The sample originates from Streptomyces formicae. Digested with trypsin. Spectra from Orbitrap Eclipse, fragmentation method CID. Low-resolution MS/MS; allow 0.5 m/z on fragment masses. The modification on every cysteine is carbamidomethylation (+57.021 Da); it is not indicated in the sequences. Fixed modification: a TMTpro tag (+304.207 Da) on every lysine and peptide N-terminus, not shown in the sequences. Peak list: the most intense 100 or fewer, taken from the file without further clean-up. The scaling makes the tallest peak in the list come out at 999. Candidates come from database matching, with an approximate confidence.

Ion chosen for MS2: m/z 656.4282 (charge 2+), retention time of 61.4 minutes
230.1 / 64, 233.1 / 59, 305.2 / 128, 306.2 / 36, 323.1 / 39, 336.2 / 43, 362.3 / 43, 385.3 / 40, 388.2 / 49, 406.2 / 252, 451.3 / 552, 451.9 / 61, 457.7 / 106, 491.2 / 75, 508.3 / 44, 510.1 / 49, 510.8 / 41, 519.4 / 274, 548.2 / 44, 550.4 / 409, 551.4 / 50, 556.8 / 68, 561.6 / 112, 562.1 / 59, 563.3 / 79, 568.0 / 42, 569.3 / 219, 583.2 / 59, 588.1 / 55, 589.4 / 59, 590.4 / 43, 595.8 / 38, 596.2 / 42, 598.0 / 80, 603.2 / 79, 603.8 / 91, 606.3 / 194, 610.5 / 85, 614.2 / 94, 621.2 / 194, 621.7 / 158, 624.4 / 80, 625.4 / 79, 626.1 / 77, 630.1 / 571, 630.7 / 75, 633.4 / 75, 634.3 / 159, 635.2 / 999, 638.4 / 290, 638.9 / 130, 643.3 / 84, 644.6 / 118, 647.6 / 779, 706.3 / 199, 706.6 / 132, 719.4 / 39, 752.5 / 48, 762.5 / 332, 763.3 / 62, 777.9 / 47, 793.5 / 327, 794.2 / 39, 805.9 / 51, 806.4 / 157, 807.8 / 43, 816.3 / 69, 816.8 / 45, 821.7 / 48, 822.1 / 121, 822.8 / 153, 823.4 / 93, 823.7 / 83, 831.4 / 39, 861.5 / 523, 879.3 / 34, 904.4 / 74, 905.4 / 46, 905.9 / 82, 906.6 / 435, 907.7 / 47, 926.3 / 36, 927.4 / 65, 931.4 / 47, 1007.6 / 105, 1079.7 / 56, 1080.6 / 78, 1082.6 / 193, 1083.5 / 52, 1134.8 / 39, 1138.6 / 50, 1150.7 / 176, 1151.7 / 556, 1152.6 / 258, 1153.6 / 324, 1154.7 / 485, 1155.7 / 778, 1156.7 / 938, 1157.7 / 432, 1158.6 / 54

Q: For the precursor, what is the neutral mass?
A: The neutral mass is 1310.842 Da, from (m/z − 1.00728) × 2.

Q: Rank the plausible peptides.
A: TLSGVVK
Posterior probability: 0.95

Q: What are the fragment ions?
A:
- 647.6: precursor-H2O^2
- 451.3: y1
- 861.5: b6
- 906.6: y6
- 550.4: y2
- 762.5: b5
- 793.5: y5
- 519.4: b2
- 406.2: b1
- 706.3: y4
- 606.3: b3
- 491.2: a2
- 763.3: b5 iso1
- 551.4: y2 iso1
- 907.7: y6 iso1

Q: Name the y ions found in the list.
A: y1, y2, y4, y5 and y6.